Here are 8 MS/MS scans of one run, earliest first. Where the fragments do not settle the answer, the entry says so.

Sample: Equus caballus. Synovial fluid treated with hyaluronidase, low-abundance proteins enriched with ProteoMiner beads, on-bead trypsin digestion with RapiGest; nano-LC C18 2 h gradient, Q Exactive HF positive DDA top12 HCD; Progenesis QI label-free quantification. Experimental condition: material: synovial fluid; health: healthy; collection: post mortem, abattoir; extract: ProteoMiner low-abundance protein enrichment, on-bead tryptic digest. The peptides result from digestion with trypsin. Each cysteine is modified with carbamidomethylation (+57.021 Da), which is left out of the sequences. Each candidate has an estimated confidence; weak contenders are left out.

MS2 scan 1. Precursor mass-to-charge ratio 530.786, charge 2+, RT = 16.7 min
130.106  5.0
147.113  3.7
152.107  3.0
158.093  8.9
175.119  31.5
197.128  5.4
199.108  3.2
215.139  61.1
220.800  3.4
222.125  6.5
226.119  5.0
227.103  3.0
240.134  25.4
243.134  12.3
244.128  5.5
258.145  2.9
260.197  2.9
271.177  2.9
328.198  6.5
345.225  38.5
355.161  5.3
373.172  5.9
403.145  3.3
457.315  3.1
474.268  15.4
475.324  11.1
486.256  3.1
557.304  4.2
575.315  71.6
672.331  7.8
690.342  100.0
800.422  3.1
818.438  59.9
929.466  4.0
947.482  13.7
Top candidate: LEKDTEGLR, 0.99
Modifications: none
Source protein: Apolipoprotein A-I (APOA1, A0A9L0RR06)
Observed mass: 1059.557 Da
Ions assigned:
y1-NH3: 158.093
y1: 175.119
a2: 215.139
int. EK-H2O: 240.134
b2: 243.134
int. KD: 244.128
int. EK: 258.145
y2-NH3: 271.177
y3-NH3: 328.198
y3: 345.225
int. EKD-H2O: 355.161
int. EKD: 373.172
int. DTEG: 403.145
y4: 474.268
b4: 486.256
y5-H2O: 557.304
y5: 575.315
y6-H2O: 672.331
y6: 690.342
y7-H2O: 800.422
y7: 818.438
y8-H2O: 929.466
y8: 947.482

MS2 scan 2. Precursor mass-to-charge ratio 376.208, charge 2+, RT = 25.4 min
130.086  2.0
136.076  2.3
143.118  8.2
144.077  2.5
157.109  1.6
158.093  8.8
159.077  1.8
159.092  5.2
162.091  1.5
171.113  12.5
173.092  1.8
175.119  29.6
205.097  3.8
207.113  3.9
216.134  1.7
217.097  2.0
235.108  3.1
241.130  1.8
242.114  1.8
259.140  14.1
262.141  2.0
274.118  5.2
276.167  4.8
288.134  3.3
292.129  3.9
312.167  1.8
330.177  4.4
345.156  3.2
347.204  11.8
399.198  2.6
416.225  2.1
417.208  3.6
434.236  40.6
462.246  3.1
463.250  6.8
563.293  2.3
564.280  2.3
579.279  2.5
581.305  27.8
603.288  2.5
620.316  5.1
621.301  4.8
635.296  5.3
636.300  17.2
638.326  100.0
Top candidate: IGFSATR, 0.99
Modifications: none
Source protein: Adiponectin A (C1QB, F7BUV8)
Observed mass: 750.401 Da
Ions assigned:
a2: 143.118
y1-H2O: 157.109
y1-NH3: 158.093
int. SA: 159.077
b2: 171.113
int. AT: 173.092
y1: 175.119
int. GF: 205.097
int. FS-CO: 207.113
int. FS-H2O: 217.097
int. FS: 235.108
y2-NH3: 259.140
int. GFS-H2O: 274.118
y2: 276.167
int. GFS: 292.129
y3-NH3: 330.177
y3: 347.204
y4-H2O: 416.225
y4-NH3: 417.208
y4: 434.236
y5-H2O: 563.293
y5-NH3: 564.280
y5: 581.305
y6-H2O: 620.316
y6-NH3: 621.301
y6: 638.326

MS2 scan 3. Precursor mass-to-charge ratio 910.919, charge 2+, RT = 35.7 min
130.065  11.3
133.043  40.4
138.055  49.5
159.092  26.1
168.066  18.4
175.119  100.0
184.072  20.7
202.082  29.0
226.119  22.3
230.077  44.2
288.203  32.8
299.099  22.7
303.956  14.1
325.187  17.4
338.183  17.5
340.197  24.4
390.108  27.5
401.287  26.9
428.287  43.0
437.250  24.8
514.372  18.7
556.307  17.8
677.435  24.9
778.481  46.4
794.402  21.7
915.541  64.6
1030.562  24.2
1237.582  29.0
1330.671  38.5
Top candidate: NDCTGNEDHTYLILR, 0.99
Modifications: only the fixed ones
Source protein: Apolipoprotein B (APOB, A0A3Q2HRX3)
Observed mass: 1819.823 Da
Ions assigned:
immonium C(cam): 133.043
y1: 175.119
a2: 202.082
b2: 230.077
y2: 288.203
b3: 390.108
y3: 401.287
y4: 514.372
y5: 677.435
y6: 778.481
y7: 915.541
y8: 1030.562
y11: 1330.671

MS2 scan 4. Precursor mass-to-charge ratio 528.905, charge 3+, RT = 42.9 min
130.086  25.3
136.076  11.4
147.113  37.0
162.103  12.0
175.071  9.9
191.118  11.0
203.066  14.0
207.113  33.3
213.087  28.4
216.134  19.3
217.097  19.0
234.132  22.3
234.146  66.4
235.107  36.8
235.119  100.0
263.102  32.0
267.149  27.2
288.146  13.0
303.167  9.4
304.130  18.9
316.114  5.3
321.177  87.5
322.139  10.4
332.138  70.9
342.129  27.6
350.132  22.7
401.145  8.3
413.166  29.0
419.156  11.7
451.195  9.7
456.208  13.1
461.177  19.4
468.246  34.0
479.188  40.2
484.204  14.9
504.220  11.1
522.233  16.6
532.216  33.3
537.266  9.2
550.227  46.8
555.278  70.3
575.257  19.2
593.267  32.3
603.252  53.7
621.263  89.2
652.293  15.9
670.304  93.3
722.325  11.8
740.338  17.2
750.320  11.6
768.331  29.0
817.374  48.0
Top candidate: HPDEAAFFDSFSSK, 0.99
Modifications: none
Observed mass: 1583.693 Da
Ions assigned:
y1-NH3: 130.086
y1: 147.113
int. SS: 175.071
int. DS: 203.066
int. SF-CO: 207.113
int. PD: 213.087
y2-H2O: 216.134
int. SF-H2O: 217.097
y2: 234.146
int. SF: 235.107
b2: 235.119
int. FD: 263.102
y3-H2O: 303.167
int. SFS-H2O: 304.130
int. DEA: 316.114
y3: 321.177
int. SFS: 322.139
b3-H2O: 332.138
int. PDE: 342.129
int. FDS: 350.132
int. PDEA: 413.166
a4: 451.195
b4-H2O: 461.177
y4: 468.246
b4: 479.188
int. PDEAA: 484.204
a5: 522.233
b5-H2O: 532.216
y5-H2O: 537.266
b5: 550.227
y5: 555.278
a6: 593.267
b6-H2O: 603.252
b6: 621.263
y6-H2O: 652.293
y6: 670.304
a7: 740.338
b7-H2O: 750.320
b7: 768.331
y7: 817.374

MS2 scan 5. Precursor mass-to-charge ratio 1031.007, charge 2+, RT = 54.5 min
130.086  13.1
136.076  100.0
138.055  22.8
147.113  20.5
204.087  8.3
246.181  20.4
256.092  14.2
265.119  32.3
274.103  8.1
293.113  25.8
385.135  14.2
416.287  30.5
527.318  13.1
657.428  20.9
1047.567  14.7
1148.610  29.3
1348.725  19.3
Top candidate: YEDGTFSLTSTSDLQGIVK, 0.90
Modifications: none
Source protein: Apolipoprotein B (APOB, A0A3Q2HRX3)
Observed mass: 2059.999 Da
Ions assigned:
y1-NH3: 130.086
immonium Y: 136.076
y1: 147.113
y2: 246.181
int. DGT-H2O: 256.092
a2: 265.119
int. DGT: 274.103
b2: 293.113
y4: 416.287
y5-NH3: 527.318
y6: 657.428
y10: 1047.567
y11: 1148.610
y13: 1348.725

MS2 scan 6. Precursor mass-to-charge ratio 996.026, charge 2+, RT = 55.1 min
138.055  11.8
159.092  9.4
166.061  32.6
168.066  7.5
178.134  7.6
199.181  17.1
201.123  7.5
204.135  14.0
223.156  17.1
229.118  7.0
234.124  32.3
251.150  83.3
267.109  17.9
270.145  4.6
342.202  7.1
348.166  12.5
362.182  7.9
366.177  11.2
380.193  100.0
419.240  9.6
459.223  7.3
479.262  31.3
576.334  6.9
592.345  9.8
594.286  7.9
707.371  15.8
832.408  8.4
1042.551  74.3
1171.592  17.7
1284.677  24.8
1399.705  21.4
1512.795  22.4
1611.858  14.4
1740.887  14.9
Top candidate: IHEVLDLEPLGPVCPFR, 0.99
Modifications: only the fixed ones
Source protein: Decorin (DCN, O46542)
Observed mass: 1990.037 Da
Ions assigned:
int. EV-CO: 201.123
a2: 223.156
int. EV: 229.118
b2: 251.150
int. HE: 267.109
int. EVL: 342.202
int. HEV-H2O: 348.166
b3-H2O: 362.182
int. HEV: 366.177
b3: 380.193
y3: 419.240
b4: 479.262
b5: 592.345
b6: 707.371
y7: 832.408
y9: 1042.551
y10: 1171.592
y11: 1284.677
y12: 1399.705
y13: 1512.795
y14: 1611.858
y15: 1740.887

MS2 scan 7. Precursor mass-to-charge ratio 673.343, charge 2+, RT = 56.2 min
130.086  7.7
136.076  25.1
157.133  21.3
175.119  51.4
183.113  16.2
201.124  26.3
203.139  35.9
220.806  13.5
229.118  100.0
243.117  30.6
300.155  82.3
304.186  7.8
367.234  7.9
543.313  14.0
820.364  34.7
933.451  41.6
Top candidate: LDAILFYYGDR, 0.99
Modifications: none
Source protein: Cartilage intermediate layer protein (CILP, F7C2J3)
Observed mass: 1344.671 Da
Ions assigned:
immonium Y: 136.076
y1: 175.119
a2: 201.124
b2: 229.118
b3: 300.155
y6: 820.364
y7: 933.451

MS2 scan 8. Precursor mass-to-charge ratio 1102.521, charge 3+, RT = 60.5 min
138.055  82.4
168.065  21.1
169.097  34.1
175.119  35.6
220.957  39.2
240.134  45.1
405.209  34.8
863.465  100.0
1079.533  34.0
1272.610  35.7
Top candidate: TVCVYGHLDVQPAALEDGWDSEPFTLTER, 0.60
Observed mass: 3304.541 Da
Ions assigned:
int. PA: 169.097
y1: 175.119
int. PAA: 240.134
y3: 405.209
y7: 863.465
y9: 1079.533
b11: 1272.610